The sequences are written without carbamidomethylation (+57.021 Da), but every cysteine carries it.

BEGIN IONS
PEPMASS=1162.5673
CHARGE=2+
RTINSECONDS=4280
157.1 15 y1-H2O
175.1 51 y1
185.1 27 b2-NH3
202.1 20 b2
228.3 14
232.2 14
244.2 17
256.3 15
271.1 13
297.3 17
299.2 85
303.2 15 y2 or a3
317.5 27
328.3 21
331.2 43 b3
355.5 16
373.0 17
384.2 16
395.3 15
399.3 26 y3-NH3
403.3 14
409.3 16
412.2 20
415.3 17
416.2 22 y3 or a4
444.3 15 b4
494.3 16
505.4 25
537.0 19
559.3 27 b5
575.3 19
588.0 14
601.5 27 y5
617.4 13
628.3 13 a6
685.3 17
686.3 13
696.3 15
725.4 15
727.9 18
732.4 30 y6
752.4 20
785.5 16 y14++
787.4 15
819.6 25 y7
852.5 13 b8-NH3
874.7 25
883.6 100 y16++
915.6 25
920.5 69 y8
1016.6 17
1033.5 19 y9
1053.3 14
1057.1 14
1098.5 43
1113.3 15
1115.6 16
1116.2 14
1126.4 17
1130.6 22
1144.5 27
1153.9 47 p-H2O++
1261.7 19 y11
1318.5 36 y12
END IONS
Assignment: SNELDPVNHGDLITSMGQLQR 99%
Theoretical neutral mass: 2323.1227 Da | Bond coverage: 13 of 20 | Precursor neutral mass: 2323.120 Da

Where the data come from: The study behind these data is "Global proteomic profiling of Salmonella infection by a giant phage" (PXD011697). The sample derives from Salmonella phage SPN3US. Recorded for this sample: material: cells; medium: M9CA medium with glucose. The digest was prepared with trypsin. The spectra were recorded on Orbitrap Fusion Lumos. Low-resolution MS/MS; allow 0.5 m/z on fragment masses.